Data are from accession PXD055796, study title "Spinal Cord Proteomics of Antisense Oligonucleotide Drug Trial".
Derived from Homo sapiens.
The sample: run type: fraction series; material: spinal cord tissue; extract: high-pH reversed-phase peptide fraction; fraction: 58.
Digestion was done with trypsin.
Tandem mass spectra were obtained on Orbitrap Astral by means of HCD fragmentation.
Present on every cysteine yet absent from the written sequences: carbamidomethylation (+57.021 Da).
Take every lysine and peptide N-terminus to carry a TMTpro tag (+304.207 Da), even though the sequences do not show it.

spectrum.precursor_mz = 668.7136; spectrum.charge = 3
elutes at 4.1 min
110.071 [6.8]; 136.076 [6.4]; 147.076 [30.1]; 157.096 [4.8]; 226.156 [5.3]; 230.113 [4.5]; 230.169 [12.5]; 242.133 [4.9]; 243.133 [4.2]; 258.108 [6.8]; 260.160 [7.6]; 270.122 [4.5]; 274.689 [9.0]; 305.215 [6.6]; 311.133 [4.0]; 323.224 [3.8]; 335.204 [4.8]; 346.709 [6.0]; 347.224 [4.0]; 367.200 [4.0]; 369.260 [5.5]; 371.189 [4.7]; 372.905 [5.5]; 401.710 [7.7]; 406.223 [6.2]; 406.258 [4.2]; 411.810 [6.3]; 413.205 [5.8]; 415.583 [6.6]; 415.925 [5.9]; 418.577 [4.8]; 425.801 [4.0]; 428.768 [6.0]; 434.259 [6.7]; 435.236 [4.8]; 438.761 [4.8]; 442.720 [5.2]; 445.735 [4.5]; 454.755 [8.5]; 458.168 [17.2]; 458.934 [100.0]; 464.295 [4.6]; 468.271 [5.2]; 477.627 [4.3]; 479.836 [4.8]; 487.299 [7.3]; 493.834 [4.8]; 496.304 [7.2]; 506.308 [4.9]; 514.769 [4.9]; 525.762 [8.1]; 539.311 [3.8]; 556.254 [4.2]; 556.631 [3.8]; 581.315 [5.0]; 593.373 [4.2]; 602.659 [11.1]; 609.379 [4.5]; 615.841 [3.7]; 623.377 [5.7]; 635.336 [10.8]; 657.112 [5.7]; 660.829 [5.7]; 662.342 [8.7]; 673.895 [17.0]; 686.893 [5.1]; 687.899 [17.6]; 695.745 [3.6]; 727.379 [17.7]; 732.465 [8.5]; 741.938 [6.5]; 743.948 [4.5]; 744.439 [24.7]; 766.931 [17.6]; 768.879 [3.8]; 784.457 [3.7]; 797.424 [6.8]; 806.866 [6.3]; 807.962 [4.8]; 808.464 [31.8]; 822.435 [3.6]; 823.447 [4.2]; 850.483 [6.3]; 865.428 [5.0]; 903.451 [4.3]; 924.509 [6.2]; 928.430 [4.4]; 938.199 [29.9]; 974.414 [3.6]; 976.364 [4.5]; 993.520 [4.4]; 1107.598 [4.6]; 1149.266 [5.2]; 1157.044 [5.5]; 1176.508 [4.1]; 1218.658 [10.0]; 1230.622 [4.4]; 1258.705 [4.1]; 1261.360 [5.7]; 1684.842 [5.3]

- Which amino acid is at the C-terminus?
  The residue is glutamine (Q).

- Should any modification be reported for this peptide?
  No, there is none to report.

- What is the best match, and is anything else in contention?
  {"KLHEEEIQELQ": "99%"}

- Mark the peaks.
  808.46 -> b8++, 147.08 -> y1+, 744.44 -> b7++, 687.90 -> b6++, 260.16 -> y2+, 110.07 -> imm H, 305.22 -> whole tag, 623.38 -> b5++, 369.26 -> b1++, 371.19 -> y3-H2O+, 243.13 -> y2-NH3+, 425.80 -> b2++